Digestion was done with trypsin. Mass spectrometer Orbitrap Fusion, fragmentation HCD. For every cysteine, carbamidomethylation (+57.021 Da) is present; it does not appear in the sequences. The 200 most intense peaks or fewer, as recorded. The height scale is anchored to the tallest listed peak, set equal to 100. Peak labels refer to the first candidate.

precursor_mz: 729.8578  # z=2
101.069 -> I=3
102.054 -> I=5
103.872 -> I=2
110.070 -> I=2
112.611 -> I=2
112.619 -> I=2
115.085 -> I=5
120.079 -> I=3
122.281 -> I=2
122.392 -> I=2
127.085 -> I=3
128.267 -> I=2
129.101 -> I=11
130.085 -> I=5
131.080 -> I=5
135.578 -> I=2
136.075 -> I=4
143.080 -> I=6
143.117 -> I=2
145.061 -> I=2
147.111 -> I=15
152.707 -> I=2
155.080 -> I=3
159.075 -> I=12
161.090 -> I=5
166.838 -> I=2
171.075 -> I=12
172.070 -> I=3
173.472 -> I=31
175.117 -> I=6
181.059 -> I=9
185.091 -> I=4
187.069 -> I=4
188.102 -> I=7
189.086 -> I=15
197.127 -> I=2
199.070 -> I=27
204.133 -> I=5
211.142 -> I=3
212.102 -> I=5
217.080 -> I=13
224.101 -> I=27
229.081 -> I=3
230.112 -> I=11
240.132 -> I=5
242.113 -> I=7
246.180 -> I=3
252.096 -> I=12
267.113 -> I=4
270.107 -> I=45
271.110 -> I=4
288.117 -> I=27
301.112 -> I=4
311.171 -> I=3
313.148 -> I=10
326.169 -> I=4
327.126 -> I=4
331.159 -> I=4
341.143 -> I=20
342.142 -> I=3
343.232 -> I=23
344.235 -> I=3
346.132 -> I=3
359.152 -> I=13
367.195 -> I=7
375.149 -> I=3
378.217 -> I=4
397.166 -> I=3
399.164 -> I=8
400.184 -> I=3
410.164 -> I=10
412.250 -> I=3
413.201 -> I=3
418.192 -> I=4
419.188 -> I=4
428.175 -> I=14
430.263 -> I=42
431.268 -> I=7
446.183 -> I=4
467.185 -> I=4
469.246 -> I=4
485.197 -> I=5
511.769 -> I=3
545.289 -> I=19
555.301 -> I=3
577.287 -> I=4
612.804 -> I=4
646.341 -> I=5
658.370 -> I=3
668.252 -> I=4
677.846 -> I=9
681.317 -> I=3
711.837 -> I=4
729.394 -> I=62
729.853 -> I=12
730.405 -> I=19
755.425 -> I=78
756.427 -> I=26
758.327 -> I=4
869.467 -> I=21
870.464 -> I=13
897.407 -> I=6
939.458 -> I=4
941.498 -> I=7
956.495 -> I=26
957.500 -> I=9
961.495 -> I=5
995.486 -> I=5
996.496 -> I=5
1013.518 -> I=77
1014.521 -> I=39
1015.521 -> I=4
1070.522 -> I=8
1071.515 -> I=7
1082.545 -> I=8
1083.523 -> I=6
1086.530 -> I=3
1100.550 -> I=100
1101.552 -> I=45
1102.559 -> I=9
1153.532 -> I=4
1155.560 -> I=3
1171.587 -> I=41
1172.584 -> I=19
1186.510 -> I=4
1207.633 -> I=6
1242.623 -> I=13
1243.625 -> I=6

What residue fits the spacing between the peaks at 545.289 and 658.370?
A residue mass of 113.084, that of leucine or isoleucine (L/I), matches the observed gap of 113.081.

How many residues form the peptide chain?
15 amino acid residues.

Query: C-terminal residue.
K, that is, lysine.

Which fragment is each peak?
m/z 147.111: y1
m/z 246.180: y2
m/z 343.232: y3
m/z 430.263: y4
m/z 545.289: y5
m/z 658.370: y6
m/z 755.425: y7
m/z 378.217: y7++
m/z 869.467: y8
m/z 956.495: y9
m/z 1013.518: y10
m/z 1100.550: y11
m/z 1171.587: y12
m/z 1242.623: y13
m/z 217.080: b2
m/z 288.117: b3
m/z 359.152: b4
m/z 446.183: b5
m/z 129.101: y1-H2O
m/z 130.085: y1-NH3
m/z 412.250: y4-H2O
m/z 1082.545: y11-H2O
m/z 1083.523: y11-NH3
m/z 577.287: y12-H2O++
m/z 199.070: b2-H2O
m/z 270.107: b3-H2O
m/z 341.143: b4-H2O
m/z 428.175: b5-H2O
m/z 485.197: b6-H2O
m/z 102.054: a1
m/z 189.086: a2
m/z 331.159: a4
m/z 418.192: a5
m/z 729.853: parent++
m/z 115.085: internal-AA-CO
m/z 131.080: internal-SA-CO
m/z 143.080: internal-AA
m/z 145.061: internal-SG
m/z 159.075: internal-SA
m/z 185.091: internal-SP
m/z 197.127: internal-PV
m/z 211.142: internal-PL
m/z 212.102: internal-NP
m/z 230.112: internal-SAA
m/z 326.169: internal-PLD
m/z 346.132: internal-SGSN
m/z 413.201: internal-PLDS
m/z 271.110: b3-H2O M+1
m/z 344.235: y3 M+1
m/z 431.268: y4 M+1
m/z 756.427: y7 M+1
m/z 870.464: y8 M+1
m/z 957.500: y9 M+1
m/z 1014.521: y10 M+1
m/z 1015.521: y10 M+2
m/z 1101.552: y11 M+1
m/z 1102.559: y11 M+2
m/z 1172.584: y12 M+1
m/z 1243.625: y13 M+1

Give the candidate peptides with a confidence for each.
- ESAASGSNPLDSPVK (0.99)

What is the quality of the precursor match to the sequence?
Since the calculated m/z is 729.8572, the error works out to +0.9 ppm.

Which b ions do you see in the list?
b2, b3, b4 and b5.